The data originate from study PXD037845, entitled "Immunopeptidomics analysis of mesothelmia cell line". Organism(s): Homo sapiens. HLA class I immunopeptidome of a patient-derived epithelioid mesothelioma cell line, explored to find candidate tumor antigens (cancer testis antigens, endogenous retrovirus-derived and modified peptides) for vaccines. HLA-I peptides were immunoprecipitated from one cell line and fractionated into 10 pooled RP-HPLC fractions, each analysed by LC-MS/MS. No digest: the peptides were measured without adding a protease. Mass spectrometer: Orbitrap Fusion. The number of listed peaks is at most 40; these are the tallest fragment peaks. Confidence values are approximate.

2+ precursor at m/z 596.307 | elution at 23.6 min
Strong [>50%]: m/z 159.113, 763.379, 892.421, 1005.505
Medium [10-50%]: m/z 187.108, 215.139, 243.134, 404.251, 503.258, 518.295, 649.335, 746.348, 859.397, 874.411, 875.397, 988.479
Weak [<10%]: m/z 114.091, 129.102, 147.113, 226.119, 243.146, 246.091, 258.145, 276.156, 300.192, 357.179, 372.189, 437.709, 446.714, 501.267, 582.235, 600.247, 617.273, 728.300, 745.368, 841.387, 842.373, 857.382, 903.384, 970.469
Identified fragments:
147.11	y1 +K
276.16	y2 +E
404.25	y3 +K
518.30	y4 +N
649.34	y5 +M
763.38	y6 +N
892.42	y7 +E
446.71	y7^2+
1005.51	y8 +I
503.26	y8^2+
187.11	b2 +SV
300.19	b3 +I
129.10	y1-H2O
258.15	y2-H2O
501.27	y4-NH3
745.37	y6-H2O
746.35	y6-NH3
874.41	y7-H2O
875.40	y7-NH3
437.71	y7-H2O^2+
988.48	y8-NH3
159.11	a2
215.14	internal IE-CO
243.13	internal IE
243.15	internal NK
246.09	internal NM
357.18	internal IEN
372.19	internal NKE
Leading candidate: SVIENMNKEK (99%)
PTMs: none; Intensity explained: 90%; Backbone bonds with an ion: 8 of 9; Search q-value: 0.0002; From protein: Ankycorbin (RAI14, Q9P0K7); Species: Homo sapiens; Neutral mass: 1190.599 Da; Order taken from the database: S1-V2